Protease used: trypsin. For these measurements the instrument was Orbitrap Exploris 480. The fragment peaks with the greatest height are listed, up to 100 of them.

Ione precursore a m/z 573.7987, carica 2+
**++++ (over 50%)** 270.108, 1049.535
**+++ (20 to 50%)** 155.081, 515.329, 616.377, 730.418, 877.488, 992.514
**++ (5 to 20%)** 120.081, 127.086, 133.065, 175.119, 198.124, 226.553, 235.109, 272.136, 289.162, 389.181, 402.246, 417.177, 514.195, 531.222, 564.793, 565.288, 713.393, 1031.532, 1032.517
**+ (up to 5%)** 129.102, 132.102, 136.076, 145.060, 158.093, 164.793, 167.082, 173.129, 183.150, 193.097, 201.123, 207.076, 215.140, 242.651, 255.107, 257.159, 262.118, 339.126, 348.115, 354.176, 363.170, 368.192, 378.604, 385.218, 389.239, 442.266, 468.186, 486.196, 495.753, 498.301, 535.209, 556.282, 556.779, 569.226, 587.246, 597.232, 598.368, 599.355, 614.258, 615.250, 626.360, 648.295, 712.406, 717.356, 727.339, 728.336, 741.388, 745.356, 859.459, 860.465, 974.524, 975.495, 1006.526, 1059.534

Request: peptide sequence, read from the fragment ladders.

A neutral mass of 1145.583 Da follows from the precursor at m/z 573.7987 with charge 2+.

y series | from C-terminus | start H2O + H+ (19.018):
y1 175.119: +156.101 = R
y2 289.162: +114.043 = N
y3 402.246: +113.084 = L/I
y4 515.329: +113.083 = L/I
y5 616.377: +101.048 = T
y6 730.418: +114.041 = N
y7 877.488: +147.070 = F
y8 992.514: +115.026 = D
y9 1049.535: +57.021 = G
What remains between the final y ion and the whole peptide (MH+)? 97.06 = P

b ladder, read from the N-terminal end, beginning with a proton (1.007):
b2 155.081: +154.074 = a gap, perhaps G + P
b3 270.108: +115.027 = D
b4 417.177: +147.069 = F
b5 531.222: +114.045 = N
b7 745.356: +214.134 = a gap, perhaps L/I + T
Difference between MH+ less water and the last b ion: 383.22 = a stretch that the mass alone does not identify

Matched to PGDFNTLINR, 1145.583 Da calc. The steps do not tell L from I, so the letters chosen there are not shown by the ladders.

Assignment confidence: 0.99
Peak assignments:
ion	m/z
immonium F	120.081
a2	127.086
b2	155.081
y1-NH3	158.093
y1	175.119
internal-TL	215.140
internal-FN	262.118
b3	270.108
y2-NH3	272.136
y2	289.162
y3-NH3	385.218
a4	389.181
y3	402.246
b4	417.177
internal-NTLI	442.266
y4-NH3	498.301
b5-NH3	514.195
y4	515.329
b5	531.222
precursor-H2O^2	564.793
precursor-NH3^2	565.288
y5-H2O	598.368
y5-NH3	599.355
b6-H2O	614.258
y5	616.377
y6-H2O	712.406
y6-NH3	713.393
a7	717.356
b7-H2O	727.339
y6	730.418
b7	745.356
y7-NH3	860.465
y7	877.488
y8-NH3	975.495
y8	992.514
y9-H2O	1031.532
y9-NH3	1032.517
y9	1049.535